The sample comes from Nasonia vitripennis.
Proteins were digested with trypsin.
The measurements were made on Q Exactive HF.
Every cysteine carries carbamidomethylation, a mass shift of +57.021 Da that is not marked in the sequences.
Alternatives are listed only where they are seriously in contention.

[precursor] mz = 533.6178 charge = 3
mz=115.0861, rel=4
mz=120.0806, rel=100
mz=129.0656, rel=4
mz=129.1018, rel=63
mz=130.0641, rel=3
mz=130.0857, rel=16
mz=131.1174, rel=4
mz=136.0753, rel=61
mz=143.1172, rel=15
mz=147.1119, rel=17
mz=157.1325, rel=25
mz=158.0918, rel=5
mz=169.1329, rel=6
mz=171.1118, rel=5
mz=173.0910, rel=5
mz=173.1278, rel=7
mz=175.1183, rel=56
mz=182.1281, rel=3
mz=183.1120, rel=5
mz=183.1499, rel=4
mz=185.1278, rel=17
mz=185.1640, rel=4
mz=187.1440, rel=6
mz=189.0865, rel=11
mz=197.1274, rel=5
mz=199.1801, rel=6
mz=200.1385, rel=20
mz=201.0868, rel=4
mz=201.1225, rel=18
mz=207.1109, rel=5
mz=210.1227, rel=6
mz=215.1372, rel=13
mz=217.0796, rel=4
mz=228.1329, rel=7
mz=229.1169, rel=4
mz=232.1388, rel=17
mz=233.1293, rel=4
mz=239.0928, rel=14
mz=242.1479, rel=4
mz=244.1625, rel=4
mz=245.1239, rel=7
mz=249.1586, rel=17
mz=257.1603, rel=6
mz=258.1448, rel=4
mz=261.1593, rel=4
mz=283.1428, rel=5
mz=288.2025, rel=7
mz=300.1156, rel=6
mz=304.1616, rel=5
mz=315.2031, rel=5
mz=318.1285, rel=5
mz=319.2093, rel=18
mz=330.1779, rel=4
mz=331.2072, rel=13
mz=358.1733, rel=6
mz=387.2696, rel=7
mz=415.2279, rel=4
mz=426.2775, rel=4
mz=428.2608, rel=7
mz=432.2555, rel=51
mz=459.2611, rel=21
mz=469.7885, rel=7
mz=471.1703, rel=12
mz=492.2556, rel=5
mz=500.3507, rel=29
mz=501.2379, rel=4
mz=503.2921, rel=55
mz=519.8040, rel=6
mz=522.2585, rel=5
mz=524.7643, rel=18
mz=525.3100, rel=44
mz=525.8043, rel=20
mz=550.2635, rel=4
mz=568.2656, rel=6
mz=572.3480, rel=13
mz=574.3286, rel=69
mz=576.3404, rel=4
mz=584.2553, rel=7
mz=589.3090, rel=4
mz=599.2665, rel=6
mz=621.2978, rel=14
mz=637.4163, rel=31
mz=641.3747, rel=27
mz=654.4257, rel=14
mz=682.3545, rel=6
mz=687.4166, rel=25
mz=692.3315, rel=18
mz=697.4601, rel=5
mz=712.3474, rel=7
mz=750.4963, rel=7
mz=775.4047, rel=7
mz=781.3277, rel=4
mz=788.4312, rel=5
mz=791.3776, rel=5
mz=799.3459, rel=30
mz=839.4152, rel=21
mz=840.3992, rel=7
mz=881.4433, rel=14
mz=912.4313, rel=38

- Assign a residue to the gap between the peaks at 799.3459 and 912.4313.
  Observed 113.0854, residue mass 113.0841, matched to leucine or isoleucine (L/I).

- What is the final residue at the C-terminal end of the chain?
  R, arginine.

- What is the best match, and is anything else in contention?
  AEKPDEEILAAGISR [0.99]

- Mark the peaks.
  158.0918: y(1)-NH3 | 173.0910: a(2) | 175.1183: y(1) | 201.0868: b(2) | 242.1479: internal AGI | 245.1239: y(2)-NH3 | 258.1448: internal GIS | 415.2279: y(4)-NH3 | 432.2555: y(4) | 471.1703: internal PDEE | 503.2921: y(5) | 574.3286: y(6) | 584.2553: internal PDEEI | 687.4166: y(7) | 781.3277: b(7)-H2O | 799.3459: b(7) | 912.4313: b(8)